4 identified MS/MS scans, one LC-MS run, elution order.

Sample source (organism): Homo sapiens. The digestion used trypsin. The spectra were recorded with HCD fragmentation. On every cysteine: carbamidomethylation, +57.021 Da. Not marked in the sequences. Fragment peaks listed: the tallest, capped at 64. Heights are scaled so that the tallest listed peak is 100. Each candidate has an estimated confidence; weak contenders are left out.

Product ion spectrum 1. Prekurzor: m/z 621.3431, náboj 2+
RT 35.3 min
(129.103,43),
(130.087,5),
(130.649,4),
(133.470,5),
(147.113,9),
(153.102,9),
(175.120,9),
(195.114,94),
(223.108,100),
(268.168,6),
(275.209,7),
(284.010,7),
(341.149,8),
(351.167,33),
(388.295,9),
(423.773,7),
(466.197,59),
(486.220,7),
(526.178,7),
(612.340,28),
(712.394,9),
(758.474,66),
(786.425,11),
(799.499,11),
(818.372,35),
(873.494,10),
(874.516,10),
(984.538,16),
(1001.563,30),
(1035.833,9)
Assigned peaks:
- 147.11: y1
- 275.21: y2
- 388.30: y3
- 758.47: y7
- 873.49: y8
- 1001.56: y9
- 129.10: y1-H2O
- 130.09: y1-NH3
- 984.54: y9-NH3
- 223.11: b2-H2O
- 351.17: b3-H2O
- 466.20: b4-H2O
- 612.34: precursor-H2O²⁺
- 341.15: PQD internal
Best candidate: (ac)-TPQDPSSVLKK - almost certain
Monoisotopic mass: 1240.6663 Da
Mass error: +4.3 ppm
Matched intensity: 64%
Backbone bonds with an ion: 6 of 10
Residues whose order the peaks leave open: T1-P2, P5-V8

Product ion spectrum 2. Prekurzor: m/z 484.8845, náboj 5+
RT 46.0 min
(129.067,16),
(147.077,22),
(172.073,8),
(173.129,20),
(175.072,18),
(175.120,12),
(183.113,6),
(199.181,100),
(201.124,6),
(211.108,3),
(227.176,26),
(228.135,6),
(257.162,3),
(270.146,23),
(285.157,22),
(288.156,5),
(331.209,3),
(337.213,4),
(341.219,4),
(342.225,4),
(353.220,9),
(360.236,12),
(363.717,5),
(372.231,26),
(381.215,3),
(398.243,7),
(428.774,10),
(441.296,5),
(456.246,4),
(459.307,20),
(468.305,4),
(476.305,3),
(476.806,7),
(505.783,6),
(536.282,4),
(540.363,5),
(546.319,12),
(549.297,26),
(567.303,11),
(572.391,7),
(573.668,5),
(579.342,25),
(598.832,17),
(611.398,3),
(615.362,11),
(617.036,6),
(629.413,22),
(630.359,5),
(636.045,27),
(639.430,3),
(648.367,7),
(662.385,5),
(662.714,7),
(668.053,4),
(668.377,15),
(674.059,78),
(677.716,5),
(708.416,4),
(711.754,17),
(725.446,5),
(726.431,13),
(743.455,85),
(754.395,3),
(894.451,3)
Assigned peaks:
- 175.12: y1
- 567.30: y5
- 456.25: y8²⁺
- 505.78: y9²⁺
- 549.30: y10²⁺
- 598.83: y11²⁺
- 648.37: y12²⁺
- 546.32: y15³⁺
- 579.34: y16³⁺
- 617.04: y17³⁺
- 636.05: y18³⁺
- 674.06: y19³⁺
- 711.75: y20³⁺
- 175.07: b2
- 288.16: b3
- 894.45: y8-NH3
- 270.15: b3-H2O
- 147.08: a2
- 285.16: ING internal
- 341.22: LIN internal
- 342.23: GRK internal
- 398.24: LING internal
- 441.30: VGRK internal
Best candidate: SSLINGLVGRKVVSVSRTPGHTR - almost certain
Monoisotopic mass: 2419.3772 Da
Mass error: +3.7 ppm
Matched intensity: 41%
Backbone bonds with an ion: 14 of 22
Residues whose order the peaks leave open: G9-K11, S16-T18, P19-T22

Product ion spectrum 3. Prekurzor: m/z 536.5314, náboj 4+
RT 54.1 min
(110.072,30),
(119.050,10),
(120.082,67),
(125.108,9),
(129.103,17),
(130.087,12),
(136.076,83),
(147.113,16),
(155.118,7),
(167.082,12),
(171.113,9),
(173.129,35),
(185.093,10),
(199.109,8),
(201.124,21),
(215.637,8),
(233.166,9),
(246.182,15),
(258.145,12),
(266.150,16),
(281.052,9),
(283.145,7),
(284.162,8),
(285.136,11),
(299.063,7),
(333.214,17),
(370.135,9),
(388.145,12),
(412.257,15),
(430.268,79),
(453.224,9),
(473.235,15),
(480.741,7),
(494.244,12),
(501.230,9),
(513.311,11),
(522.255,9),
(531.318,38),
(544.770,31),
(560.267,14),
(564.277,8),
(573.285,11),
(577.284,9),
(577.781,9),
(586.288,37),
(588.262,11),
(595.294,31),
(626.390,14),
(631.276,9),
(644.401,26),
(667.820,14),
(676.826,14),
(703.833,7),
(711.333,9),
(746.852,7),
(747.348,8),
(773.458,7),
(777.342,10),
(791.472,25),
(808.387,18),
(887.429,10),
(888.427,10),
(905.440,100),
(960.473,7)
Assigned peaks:
- 147.11: y1
- 246.18: y2
- 333.21: y3
- 430.27: y4
- 215.64: y4²⁺
- 531.32: y5
- 644.40: y6
- 791.47: y7
- 199.11: b2
- 960.47: b8
- 480.74: b8²⁺
- 544.77: b9²⁺
- 595.29: b10²⁺
- 676.83: b11²⁺
- 129.10: y1-H2O
- 130.09: y1-NH3
- 412.26: y4-H2O
- 626.39: y6-H2O
- 773.46: y7-H2O
- 586.29: b10-H2O²⁺
- 667.82: b11-H2O²⁺
- 171.11: a2
- 167.08: PS-H2O internal
- 185.09: PS internal
- 266.15: PSV-H2O internal
- 284.16: PSV internal
- 110.07: Imm-H
- 120.08: Imm-F
- 136.08: Imm-Y
Best candidate: TPGHTRYFQTYFLTPSVK - almost certain
Monoisotopic mass: 2142.0898 Da
Mass error: +3.1 ppm
Matched intensity: 59%
Backbone bonds with an ion: 11 of 17
Residues whose order the peaks leave open: T1-P2, G3-F8

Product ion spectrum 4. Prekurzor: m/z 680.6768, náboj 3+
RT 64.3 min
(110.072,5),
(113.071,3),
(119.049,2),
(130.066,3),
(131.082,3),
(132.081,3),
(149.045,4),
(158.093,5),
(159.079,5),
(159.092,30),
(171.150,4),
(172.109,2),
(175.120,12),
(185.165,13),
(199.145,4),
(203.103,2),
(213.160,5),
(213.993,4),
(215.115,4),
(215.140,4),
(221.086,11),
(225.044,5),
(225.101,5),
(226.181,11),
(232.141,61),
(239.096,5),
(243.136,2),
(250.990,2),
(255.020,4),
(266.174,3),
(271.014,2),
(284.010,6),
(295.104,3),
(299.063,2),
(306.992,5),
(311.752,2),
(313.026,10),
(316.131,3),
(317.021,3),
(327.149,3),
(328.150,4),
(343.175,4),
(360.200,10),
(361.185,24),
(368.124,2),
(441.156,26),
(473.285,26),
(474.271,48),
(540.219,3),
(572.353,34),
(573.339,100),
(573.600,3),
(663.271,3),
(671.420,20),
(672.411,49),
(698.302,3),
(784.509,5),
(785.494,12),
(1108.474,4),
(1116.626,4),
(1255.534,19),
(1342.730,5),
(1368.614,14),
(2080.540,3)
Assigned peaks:
- 175.12: y1
- 232.14: y2
- 361.19: y3
- 474.27: y4
- 573.34: y5
- 672.41: y6
- 785.49: y7
- 1116.63: y10
- 1342.73: y12
- 159.08: b2
- 698.30: b6
- 1255.53: b11
- 1368.61: b12
- 158.09: y1-NH3
- 215.12: y2-NH3
- 343.18: y3-H2O
- 327.15: b3-H2O
- 1108.47: b10-H2O
- 131.08: a2
- 171.15: VV-CO internal
- 185.17: LV-CO internal
- 199.15: VV internal
- 203.10: TT internal
- 213.16: LV internal
- 215.14: EL-CO internal
- 225.10: SH internal
- 243.14: EL internal
- 316.13: WE internal
- 328.15: PET internal
- 110.07: Imm-H
- 159.09: Imm-W
Best candidate: GTWESHPETTELVVLQ(deam)GR - almost certain
Monoisotopic mass: 2038.9960 Da
Mass error: +6.2 ppm
Matched intensity: 67%
Backbone bonds with an ion: 10 of 17
Residues whose order the peaks leave open: G1-T2, W3-H6, P7-E8, T9-E11